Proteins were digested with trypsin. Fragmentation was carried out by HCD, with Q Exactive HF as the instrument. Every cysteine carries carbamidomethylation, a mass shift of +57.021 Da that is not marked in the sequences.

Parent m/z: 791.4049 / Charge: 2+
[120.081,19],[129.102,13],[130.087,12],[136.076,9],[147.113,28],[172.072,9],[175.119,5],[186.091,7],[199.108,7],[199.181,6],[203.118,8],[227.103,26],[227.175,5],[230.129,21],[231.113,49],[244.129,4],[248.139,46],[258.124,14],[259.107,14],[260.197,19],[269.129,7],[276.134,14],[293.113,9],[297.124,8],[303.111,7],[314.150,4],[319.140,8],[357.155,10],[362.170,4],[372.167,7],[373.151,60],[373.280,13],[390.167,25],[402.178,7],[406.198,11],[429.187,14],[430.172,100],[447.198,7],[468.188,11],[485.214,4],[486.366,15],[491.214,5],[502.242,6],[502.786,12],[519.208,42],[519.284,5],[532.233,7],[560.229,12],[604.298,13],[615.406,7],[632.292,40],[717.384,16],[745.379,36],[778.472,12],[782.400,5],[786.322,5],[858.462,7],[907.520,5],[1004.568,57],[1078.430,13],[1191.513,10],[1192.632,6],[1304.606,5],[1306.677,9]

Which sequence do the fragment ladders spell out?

Precursor m/z = 791.4049, charge = 2+, neutral mass = 1580.795 Da.

y ladder, read from the C-terminal end, beginning with water plus a proton (19.018):
y1 147.113: +128.095 = K
y2 260.197: +113.084 = L/I
y3 373.280: +113.083 = L/I
y4 486.366: +113.086 = L/I
y5 615.406: +129.040 = E
y6 778.472: +163.066 = Y
y7 907.520: +129.048 = E
y8 1004.568: +97.048 = P
y10 1192.632: +188.064 = a gap (could be G + M, or S + T, in either order)
y11 1306.677: +114.045 = N
Interval from the last y ion to the full peptide (MH+): 275.13 = a gap (could be F + Q, or K + M(+15.99), in either order)

Starting from a proton (1.007), the b series reads from the N-terminus:
b2 276.134: +275.127 = a gap (could be F + Q, or K + M(+15.99), in either order)
b4 447.198: +171.064 = a gap (could be G + N, in either order)

From b 447.198, y 1192.632 and the neutral mass: 57.02 = G
From b 447.198, y 1004.568 and the neutral mass: 131.04 = M

Reading, N- to C-terminus: [gap 275.127]NGMPEYELLLK (unresolved stretches are given as masses). Leu and Ile weigh the same, so both are written L.

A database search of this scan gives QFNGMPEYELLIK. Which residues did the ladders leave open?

QF accounts for the 275.127 gap (calc. 275.127).
The peptide's calculated mass is 1580.791 Da.

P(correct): 99%
Peak annotations:
| m/z | ion |
|---|---|
| 147.113 | y1 |
| 260.197 | y2 |
| 373.280 | y3 |
| 486.366 | y4 |
| 615.406 | y5 |
| 778.472 | y6 |
| 907.520 | y7 |
| 1004.568 | y8 |
| 502.786 | y8++ |
| 1192.632 | y10 |
| 1306.677 | y11 |
| 276.134 | b2 |
| 447.198 | b4 |
| 129.102 | y1-H2O |
| 130.087 | y1-NH3 |
| 258.124 | b2-H2O |
| 259.107 | b2-NH3 |
| 372.167 | b3-H2O |
| 373.151 | b3-NH3 |
| 429.187 | b4-H2O |
| 430.172 | b4-NH3 |
| 560.229 | b5-H2O |
| 786.322 | b7-H2O |
| 1078.430 | b9-H2O |
| 1191.513 | b10-H2O |
| 1304.606 | b11-H2O |
| 248.139 | a2 |
| 782.400 | precursor-H2O++ |
| 172.072 | internal NG |
| 199.108 | internal PE-CO |
| 199.181 | internal LL-CO |
| 227.103 | internal PE |
| 227.175 | internal LL |
| 293.113 | internal EY |
| 303.111 | internal NGM |
| 319.140 | internal FNG |
| 390.167 | internal PEY |
| 406.198 | internal YEL |
| 519.208 | internal PEYE |
| 519.284 | internal YELL |
| 632.292 | internal PEYEL |
| 745.379 | internal PEYELL |
| 120.081 | Imm-F |
| 136.076 | Imm-Y |